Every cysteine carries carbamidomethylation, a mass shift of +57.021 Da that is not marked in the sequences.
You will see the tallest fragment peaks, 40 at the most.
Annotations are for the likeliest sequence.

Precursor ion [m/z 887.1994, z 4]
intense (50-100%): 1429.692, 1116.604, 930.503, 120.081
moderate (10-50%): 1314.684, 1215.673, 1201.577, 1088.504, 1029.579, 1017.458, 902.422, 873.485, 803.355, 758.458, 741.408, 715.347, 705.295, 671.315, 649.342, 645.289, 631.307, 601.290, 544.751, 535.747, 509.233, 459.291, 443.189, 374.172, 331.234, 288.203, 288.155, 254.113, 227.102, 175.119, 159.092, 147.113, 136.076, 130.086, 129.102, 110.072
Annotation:
120.081: immonium F
129.102: y1-H2O
130.086: y1-NH3
147.113: y1
159.092: immonium W
227.102: internal PE
331.234: y3
374.172: internal PEF
459.291: y4
509.233: b10++
535.747: b11-H2O++
544.751: b11++
601.290: b12++
631.307: internal PEFSAV
645.289: internal PSSPEF
715.347: b14++
758.458: y6
873.485: y7
930.503: y8
1017.458: b10
1029.579: y9
1088.504: b11
1116.604: y10
1201.577: b12
1215.673: y11
1429.692: b14
Best candidate: TGSESSRPNTALLDPSSPEFSAVVSVGDWLQAIK (confidence 90%)
Modifications: none
Molecular formula: C155H245N41O54
Monoisotopic mass: 3544.7686 Da
Precursor error: -0.0 ppm

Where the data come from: Material from Mus musculus was analysed. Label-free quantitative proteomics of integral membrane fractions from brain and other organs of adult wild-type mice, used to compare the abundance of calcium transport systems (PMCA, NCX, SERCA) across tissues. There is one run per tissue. Sample conditions: genotype: wild type; material: forebrain; extract: integral membrane fraction (carbonate-extracted); time: adult. The peptides come from proteins digested with trypsin.